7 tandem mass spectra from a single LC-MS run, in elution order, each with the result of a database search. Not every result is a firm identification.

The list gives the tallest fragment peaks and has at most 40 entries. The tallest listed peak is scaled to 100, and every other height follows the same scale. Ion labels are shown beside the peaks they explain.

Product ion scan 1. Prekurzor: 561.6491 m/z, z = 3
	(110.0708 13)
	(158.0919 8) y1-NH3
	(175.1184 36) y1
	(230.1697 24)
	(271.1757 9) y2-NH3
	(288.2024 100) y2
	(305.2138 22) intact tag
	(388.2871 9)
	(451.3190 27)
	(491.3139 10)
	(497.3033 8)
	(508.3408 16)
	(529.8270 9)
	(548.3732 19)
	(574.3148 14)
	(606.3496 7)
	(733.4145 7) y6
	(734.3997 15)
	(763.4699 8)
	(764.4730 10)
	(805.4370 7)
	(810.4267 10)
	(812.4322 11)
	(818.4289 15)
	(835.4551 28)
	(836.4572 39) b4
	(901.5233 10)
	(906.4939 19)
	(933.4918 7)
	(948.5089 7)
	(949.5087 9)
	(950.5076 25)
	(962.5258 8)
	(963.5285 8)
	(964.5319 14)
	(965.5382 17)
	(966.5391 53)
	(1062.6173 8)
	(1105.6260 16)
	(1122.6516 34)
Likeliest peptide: [TMTpro]-YRPDLRM[Oxidation]AAIR at M+1
Estimated confidence: 90%
Next best: n/a

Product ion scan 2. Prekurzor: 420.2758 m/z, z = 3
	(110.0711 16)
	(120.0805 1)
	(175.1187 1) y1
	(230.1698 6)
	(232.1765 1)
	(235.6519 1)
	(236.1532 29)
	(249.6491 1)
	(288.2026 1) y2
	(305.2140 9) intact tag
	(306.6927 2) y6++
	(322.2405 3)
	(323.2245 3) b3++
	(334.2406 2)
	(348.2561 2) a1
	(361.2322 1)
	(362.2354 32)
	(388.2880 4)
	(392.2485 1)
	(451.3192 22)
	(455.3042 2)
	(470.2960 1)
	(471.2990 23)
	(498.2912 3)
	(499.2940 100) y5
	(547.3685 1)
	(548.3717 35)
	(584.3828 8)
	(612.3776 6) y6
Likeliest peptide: [TMTpro]-ARLLPGGLR at M+2
Estimated confidence: 65%
Next best: another sequence or form - 35%

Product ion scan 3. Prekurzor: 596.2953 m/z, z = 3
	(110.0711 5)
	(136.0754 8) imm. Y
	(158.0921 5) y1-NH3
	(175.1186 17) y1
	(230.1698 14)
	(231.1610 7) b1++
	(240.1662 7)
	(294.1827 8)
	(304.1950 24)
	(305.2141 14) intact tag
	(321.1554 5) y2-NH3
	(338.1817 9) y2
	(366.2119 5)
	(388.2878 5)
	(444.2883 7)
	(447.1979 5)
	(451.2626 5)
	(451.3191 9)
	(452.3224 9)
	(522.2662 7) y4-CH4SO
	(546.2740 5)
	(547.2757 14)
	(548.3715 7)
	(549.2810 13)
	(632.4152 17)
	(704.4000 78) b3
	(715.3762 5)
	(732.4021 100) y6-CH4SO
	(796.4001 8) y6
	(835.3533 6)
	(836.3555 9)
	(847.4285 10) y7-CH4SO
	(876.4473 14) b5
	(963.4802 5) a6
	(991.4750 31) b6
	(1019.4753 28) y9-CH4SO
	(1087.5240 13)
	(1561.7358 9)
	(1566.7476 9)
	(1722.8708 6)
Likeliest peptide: [TMTpro]-RQN[Deamidated]GDDPLM[Oxidation]TYR
Estimated confidence: 98%
Next best: n/a

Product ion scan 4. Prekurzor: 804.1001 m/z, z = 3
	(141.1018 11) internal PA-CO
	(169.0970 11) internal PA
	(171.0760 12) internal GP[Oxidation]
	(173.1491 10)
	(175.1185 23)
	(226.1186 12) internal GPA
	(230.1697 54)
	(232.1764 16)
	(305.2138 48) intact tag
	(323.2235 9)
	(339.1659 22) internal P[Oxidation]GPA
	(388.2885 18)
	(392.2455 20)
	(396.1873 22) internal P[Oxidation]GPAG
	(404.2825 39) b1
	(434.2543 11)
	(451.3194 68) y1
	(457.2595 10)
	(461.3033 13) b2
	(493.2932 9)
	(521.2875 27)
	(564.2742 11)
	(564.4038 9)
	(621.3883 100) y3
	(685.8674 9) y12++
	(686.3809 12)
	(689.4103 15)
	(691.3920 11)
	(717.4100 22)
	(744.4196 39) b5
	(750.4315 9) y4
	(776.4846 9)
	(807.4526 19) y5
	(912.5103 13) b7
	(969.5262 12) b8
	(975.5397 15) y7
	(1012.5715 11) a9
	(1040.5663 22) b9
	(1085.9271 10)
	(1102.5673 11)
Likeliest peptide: [TMTpro]-VGP[Oxidation]P[Oxidation]GPAGAP[Oxidation]GPAGPAGEP[Oxidation]GK[TMTpro]
Estimated confidence: 70%
Next best: another sequence or form - 30%

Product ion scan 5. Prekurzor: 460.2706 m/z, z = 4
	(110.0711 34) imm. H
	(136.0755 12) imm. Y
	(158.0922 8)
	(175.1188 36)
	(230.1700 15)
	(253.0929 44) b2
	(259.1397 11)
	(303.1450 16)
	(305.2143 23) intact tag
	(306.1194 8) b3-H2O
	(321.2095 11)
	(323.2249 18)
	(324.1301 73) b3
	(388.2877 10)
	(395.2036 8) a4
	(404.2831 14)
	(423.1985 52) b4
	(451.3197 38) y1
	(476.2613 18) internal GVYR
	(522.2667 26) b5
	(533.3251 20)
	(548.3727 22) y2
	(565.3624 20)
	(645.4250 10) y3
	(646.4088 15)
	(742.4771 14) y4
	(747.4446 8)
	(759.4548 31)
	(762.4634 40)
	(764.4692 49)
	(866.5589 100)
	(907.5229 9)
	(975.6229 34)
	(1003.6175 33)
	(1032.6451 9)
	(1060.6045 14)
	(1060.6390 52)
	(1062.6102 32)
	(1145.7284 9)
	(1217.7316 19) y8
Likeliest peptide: DHAVVVGVYRPPPK[TMTpro]
Estimated confidence: 99%
Next best: n/a

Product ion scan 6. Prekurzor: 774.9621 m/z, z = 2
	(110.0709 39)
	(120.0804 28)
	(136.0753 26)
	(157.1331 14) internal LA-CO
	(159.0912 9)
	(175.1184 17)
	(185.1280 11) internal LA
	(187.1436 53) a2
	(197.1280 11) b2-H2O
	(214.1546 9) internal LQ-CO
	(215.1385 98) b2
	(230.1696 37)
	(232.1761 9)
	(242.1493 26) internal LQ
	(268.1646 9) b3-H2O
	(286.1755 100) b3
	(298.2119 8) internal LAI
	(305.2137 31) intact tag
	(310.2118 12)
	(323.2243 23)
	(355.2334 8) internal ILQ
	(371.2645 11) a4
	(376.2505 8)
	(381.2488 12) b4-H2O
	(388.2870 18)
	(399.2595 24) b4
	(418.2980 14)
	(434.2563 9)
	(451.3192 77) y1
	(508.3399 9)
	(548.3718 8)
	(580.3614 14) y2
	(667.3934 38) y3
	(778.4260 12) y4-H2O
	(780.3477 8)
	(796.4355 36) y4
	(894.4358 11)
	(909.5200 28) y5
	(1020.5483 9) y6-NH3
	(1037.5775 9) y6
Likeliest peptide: TLAILQIESEK[TMTpro]
Estimated confidence: 99%
Next best: n/a

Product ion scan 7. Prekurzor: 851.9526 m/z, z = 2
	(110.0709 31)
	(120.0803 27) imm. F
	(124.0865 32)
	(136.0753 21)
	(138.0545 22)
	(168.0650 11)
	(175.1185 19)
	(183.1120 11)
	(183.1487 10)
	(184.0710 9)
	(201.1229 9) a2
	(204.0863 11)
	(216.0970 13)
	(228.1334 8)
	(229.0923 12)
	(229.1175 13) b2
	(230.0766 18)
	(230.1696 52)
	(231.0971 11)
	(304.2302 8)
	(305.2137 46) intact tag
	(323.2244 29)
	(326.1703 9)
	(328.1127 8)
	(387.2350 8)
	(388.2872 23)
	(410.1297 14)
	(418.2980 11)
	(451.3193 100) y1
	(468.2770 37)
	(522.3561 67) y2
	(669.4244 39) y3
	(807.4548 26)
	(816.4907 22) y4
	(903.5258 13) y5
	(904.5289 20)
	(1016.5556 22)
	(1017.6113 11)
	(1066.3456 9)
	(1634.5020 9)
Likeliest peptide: LDNNTELSFFAK[TMTpro]
Estimated confidence: 99%
Next best: n/a

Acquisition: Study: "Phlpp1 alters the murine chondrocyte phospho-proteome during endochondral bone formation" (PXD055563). Origin (species): Mus musculus. Conditions of this sample: material: chondrocytes; extract: total protein (unenriched); fraction: 02. Protease for the digest: trypsin. MS/MS acquired on Orbitrap Fusion Lumos.